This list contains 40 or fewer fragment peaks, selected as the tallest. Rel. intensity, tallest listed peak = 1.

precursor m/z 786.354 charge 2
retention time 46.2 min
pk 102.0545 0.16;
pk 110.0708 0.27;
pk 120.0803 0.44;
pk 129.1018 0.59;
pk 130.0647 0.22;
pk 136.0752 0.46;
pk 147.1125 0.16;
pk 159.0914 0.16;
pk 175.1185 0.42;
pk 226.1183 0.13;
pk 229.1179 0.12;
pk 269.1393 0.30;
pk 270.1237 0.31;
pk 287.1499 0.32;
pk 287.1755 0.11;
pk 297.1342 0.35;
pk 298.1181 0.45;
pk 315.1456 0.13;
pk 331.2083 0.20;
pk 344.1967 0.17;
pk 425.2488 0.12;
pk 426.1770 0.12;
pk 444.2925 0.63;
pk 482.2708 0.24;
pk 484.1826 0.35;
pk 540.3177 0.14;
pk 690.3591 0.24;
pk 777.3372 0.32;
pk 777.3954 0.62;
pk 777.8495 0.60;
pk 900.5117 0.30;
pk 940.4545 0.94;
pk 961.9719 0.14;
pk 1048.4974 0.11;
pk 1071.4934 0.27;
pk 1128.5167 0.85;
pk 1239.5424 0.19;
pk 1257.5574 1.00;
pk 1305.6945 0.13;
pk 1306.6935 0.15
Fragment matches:
1257.5574: y11
940.4545: y8
1128.5167: y10
444.2925: y4
777.3954: y7
136.0752: imm(Y)
298.1181: b2-NH3
175.1185: y1
484.1826: b4-NH3
297.1342: b2-H2O
287.1499: a2
1071.4934: y9
690.3591: y6
331.2083: y3
1239.5424: y11-H2O
159.0914: imm(W)
102.0545: imm(E)
315.1456: b2
426.1770: b3-H2O
229.1179: internal DL
Peptide matches:
1. QWEGMYSMDLGVR | 99%
Modified residues: none; Molecular formula: C68H102N18O21S2; Explained intensity: 62%; Bond coverage: 9 of 12; Measured neutral mass: 1570.693 Da; Residues whose order the peaks leave open: Q1-W2, M8-D9, G11-V12

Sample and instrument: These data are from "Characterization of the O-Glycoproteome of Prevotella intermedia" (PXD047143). Sample organism: Prevotella intermedia ATCC 25611 = DSM 20706. The sample: strain: ATCC 25611. Digestion enzyme: trypsin. The mass spectrometer used for acquisition was Orbitrap Fusion Lumos.